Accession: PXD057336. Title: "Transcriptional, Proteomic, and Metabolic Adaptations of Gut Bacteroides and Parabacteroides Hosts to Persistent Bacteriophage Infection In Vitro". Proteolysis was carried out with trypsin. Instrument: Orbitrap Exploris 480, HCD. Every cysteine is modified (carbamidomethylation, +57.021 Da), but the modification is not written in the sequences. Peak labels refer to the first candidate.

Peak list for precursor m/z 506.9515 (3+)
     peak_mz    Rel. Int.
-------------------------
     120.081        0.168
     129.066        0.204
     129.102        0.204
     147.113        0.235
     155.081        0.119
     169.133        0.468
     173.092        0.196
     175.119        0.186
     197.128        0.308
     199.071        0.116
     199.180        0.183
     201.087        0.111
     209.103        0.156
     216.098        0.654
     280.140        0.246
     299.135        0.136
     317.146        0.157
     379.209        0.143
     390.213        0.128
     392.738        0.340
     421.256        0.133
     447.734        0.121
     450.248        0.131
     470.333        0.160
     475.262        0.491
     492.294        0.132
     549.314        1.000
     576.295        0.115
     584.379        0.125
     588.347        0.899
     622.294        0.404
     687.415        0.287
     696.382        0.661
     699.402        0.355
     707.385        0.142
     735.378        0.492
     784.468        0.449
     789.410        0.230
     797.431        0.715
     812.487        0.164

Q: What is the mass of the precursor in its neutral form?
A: 1517.833 Da, i.e. (m/z − 1.00728) × 3.

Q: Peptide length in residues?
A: 15 amino acid residues.

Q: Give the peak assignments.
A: y1 (175.119), b2 (209.103), b3 (280.140), b4 (379.209), y7^2+ (392.738), b5 (450.248), y4 (475.262), y5 (588.347), b7 (622.294), y6 (687.415), a8 (707.385), b8 (735.378), y7 (784.468)

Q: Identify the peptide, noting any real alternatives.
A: AHAVAN(deam)GLPVISVNR
Reliability: 0.95

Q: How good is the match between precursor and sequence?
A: We calculate m/z 506.9511, so the error is +0.8 ppm.

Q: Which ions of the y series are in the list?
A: y1, y4, y5, y6 and y7.